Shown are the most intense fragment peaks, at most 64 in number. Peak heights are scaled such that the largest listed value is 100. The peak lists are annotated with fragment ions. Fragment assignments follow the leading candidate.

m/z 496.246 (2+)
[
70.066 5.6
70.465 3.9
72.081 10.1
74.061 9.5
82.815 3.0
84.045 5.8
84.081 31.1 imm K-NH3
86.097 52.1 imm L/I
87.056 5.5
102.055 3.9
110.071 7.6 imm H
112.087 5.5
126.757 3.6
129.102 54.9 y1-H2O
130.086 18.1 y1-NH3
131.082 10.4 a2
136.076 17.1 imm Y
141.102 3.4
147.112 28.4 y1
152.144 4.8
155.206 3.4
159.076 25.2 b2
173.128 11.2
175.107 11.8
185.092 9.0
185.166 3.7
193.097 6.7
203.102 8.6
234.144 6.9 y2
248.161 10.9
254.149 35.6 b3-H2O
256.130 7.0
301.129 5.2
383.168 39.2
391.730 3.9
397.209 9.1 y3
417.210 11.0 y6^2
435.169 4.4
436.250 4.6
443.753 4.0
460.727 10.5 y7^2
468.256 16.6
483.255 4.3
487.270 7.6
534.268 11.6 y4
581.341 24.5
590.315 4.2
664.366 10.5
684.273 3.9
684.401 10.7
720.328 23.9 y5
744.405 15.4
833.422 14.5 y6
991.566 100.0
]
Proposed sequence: ASIE(cam)HYSK (0.75)
Measured neutral mass: 990.477 Da

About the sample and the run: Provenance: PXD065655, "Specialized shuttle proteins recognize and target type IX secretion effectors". The analysed material came from Flavobacterium johnsoniae. Conditions of this sample: strain: CJ1827 (streptomycin-resistant derivative of ATCC 17061); material: cell lysate; medium: Casitone Yeast Extract (CYE); extract: anti-GFP co-immunoprecipitation after DSSO cross-linking. Digestion protease: trypsin. MS used: Q Exactive Plus. Fragment m/z values are singly charged equivalents where a charge could be assigned, and as recorded otherwise.